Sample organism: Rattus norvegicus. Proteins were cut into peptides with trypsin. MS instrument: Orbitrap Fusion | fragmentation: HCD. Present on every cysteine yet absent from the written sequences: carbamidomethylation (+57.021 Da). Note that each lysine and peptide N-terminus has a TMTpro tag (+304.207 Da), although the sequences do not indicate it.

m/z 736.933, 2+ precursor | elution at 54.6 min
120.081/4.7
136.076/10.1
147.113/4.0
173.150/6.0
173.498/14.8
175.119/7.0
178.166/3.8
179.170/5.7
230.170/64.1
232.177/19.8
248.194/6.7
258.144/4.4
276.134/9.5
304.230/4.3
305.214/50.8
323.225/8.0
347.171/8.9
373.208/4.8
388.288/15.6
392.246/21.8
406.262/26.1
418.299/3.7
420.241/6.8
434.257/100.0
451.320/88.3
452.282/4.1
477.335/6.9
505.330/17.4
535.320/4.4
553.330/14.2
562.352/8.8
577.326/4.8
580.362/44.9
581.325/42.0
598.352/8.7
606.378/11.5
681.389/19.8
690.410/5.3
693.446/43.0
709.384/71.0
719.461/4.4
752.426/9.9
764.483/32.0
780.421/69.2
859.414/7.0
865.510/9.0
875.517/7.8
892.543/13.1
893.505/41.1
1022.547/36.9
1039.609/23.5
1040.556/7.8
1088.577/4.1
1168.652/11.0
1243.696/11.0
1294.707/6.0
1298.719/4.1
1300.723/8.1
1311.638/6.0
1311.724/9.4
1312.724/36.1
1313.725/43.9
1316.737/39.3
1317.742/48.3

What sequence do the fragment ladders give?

The precursor has m/z 736.933 and charge 2+, which gives a neutral mass of 1471.851 Da.

y ladder from the C-terminus, baseline water + proton = 19.018:
y1 451.320: +432.302 = K(+304.21)
y2 580.362: +129.042 = E
y3 693.446: +113.084 = L/I
y4 764.483: +71.037 = A
y5 892.543: +128.060 = Q
y6 1039.609: +147.066 = F
From: last y ion; to: whole peptide (MH+); difference: 433.25 = E with the terminal +304.21

b series, read from the N-terminus, beginning at a proton (1.007):
b1 434.257: +433.250 = E with the terminal +304.21
b2 581.325: +147.068 = F
b3 709.384: +128.059 = Q
b4 780.421: +71.037 = A
b5 893.505: +113.084 = L/I
b6 1022.547: +129.042 = E
Mass difference, last b ion to MH+ minus H2O: 432.30 = K(+304.21)

The peptide EFQALEK is the match, with a theoretical mass of 1471.853 Da. The mass differences alone cannot distinguish L from I.

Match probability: 99%
Identified fragments: immonium F at 120.08, internal FQ at 276.13, tag ion at 305.21, internal FQA at 347.17, a_1 at 406.26, b_1 at 434.26, y_1 at 451.32, a_2 at 553.33, y_2-H2O at 562.35, y_2 at 580.36, b_2 at 581.33, a_3 at 681.39, y_3 at 693.45, b_3 at 709.38, a_4 at 752.43, y_4 at 764.48, b_4 at 780.42, a_5 at 865.51, y_5-NH3 at 875.52, y_5 at 892.54, b_5 at 893.51, b_6 at 1022.55, y_6 at 1039.61